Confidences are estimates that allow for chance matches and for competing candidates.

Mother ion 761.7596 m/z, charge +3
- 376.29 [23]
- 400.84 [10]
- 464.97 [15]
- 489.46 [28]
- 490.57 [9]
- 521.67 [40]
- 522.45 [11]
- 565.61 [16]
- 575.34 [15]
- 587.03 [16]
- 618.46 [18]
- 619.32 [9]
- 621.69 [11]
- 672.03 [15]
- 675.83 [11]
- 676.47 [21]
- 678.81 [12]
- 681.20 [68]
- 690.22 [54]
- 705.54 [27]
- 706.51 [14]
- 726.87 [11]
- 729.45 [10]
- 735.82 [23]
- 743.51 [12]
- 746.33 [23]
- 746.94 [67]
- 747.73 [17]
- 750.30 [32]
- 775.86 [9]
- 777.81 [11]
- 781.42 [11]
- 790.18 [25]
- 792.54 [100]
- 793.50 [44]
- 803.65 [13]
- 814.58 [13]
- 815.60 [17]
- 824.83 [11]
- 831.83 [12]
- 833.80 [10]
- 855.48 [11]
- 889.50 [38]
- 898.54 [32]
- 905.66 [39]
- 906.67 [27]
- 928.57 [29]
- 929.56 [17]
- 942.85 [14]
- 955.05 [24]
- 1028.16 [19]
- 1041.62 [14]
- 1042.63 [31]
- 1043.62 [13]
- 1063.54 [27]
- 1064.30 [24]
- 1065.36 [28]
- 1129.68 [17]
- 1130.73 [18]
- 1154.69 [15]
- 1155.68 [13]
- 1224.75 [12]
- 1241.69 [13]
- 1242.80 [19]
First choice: [TMT6plex]-SEEPAGQILSHLSSELK[TMT6plex] (confidence 99%)
Mods: a TMT 6/10/11-plex tag on the N-terminus and a TMT 6/10/11-plex tag on K17
Chemical formula: C94[13C]8H169N23[15N]2O33
Precursor mass error: +2.0 ppm
Matched intensity: 52%
Bonds covered: 12 of 16
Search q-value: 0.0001
Protein: Serine/arginine repetitive matrix protein 2 (SRRM2, Q9UQ35)
Residues: 1245-1261
Organism: Homo sapiens
Order not fixed by the main ion series: S1-E3, P4-A5, G6-Q7
Interpreted peaks:
| m/z | ion |
|---|---|
| 376.29 | y1 |
| 489.46 | y2 |
| 618.46 | y3 |
| 705.54 | y4 |
| 792.54 | y5 |
| 905.66 | y6 |
| 1042.63 | y7 |
| 1129.68 | y8 |
| 565.61 | y8^2 |
| 1242.80 | y9 |
| 678.81 | y10^2 |
| 575.34 | b3 |
| 743.51 | b5 |
| 928.57 | b7 |
| 1041.62 | b8 |
| 521.67 | b8^2 |
| 1154.69 | b9 |
| 1241.69 | b10 |
| 690.22 | b11^2 |
| 790.18 | b13^2 |
| 833.80 | b14^2 |
| 621.69 | b10^2 or y9^2 |
| 1224.75 | y9-H2O or b10-NH3 |
| 490.57 | y2+i |
| 619.32 | y3+i |
| 706.51 | y4+i |
| 793.50 | y5+i |
| 906.67 | y6+i |
| 929.56 | b7+i |
| 1043.62 | y7+i |
| 1155.68 | b9+i |

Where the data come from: The material is from Homo sapiens. Sample conditions: run type: fraction series; strain: Jurkat; material: cells; health: T-cell acute lymphoblastic leukemia cell line; time: 4 hours; tmt channels: vehicle (DMSO) x3, ALV1 1 µM, ALV2 1 µM; fraction: 12. The sample was digested using trypsin. Peptides were fragmented with CID and the spectra were recorded on Orbitrap Fusion Lumos. Fragment m/z values are accurate only to about 0.5.